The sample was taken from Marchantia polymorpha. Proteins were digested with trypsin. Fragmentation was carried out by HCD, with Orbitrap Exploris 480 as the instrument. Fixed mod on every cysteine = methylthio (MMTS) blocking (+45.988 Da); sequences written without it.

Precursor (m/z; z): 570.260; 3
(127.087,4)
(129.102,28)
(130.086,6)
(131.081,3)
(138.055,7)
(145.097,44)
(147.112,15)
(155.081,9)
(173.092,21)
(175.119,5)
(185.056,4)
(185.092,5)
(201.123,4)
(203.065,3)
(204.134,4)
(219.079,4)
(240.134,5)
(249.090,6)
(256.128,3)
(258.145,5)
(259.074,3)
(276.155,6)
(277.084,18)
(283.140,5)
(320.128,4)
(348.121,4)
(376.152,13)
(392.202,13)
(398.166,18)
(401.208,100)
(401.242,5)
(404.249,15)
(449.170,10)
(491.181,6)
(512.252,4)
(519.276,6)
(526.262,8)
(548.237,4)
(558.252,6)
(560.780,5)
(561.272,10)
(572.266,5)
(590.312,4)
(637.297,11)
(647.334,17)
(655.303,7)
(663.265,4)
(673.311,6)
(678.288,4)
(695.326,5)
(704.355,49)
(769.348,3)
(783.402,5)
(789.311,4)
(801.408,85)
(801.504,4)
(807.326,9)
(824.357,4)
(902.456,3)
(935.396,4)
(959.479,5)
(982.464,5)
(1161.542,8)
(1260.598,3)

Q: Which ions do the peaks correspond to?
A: y1 147.112, y2 276.155, y3 404.249, y4 519.276, y5 590.312, y6 647.334, y7 704.355, y8 801.408, y8 2+ 401.208, y9 902.456, y10 959.479, y12 1161.542, y13 1260.598, y14 2+ 695.326, b2 173.092, b3 320.128, b4 449.170, b5 548.237, b6 663.265, y1-H2O 129.102, y1-NH3 130.086, y2-H2O 258.145, y8-H2O 783.402, y8-H2O 2+ 392.202, y12-H2O 2+ 572.266, b2-H2O 155.081, b3-CH4SO 256.128, b8-H2O 789.311, a2 145.097, int DS-H2O 185.056, int DS 203.065, int AM[+15.9949] 219.079, int M[+15.9949]E-CO 249.090, int M[+15.9949]E-H2O 259.074, int M[+15.9949]E 277.084, int PGGA 283.140, int AM[+15.9949]E 348.121, int M[+15.9949]EV 376.152, int PGGAD 398.166, int M[+15.9949]EVD 491.181, int PGGADK 526.262

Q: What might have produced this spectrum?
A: TAM[+15.9949]EVDSGTPGGADKEK [confident, 99%]

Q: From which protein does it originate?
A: H/ACA ribonucleoprotein complex subunit 2 (AXG93_1962s1750, A0A176WDK1), residues 2 to 18.